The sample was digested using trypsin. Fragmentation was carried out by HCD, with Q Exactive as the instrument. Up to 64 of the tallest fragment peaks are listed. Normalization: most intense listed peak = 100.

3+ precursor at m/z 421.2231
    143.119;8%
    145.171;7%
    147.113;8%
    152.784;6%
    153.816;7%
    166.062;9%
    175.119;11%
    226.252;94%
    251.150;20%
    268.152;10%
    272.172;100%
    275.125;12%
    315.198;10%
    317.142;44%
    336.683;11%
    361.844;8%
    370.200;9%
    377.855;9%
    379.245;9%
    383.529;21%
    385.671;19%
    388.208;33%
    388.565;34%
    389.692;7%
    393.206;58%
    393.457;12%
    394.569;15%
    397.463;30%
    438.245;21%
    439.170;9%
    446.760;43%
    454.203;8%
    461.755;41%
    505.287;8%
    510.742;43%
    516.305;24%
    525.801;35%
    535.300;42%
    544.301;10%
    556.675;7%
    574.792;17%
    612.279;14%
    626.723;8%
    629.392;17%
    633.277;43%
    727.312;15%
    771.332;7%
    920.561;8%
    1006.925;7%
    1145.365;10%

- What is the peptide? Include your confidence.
  IKIHHPPS(+79.97)PR
Conf.: high, 99%

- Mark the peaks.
  175.119 y1, 272.172 y2, 439.170 y3, 633.277 y5, 317.142 y5++, 385.671 y6++, 454.203 y7++, 510.742 y8++, 574.792 y9++, 383.529 y9+++, 629.392 b5, 315.198 b5++, 438.245 y4-H3PO4, 535.300 y5-H3PO4, 268.152 y5-H3PO4++, 336.683 y6-H3PO4++, 461.755 y8-H3PO4++, 525.801 y9-H3PO4++, 446.760 b8-H3PO4++, 388.565 precursor-H3PO4+++, 251.150 internal-IH, 275.125 internal-HH, 379.245 internal-KIH, 388.208 internal-IHH, 516.305 internal-KIHH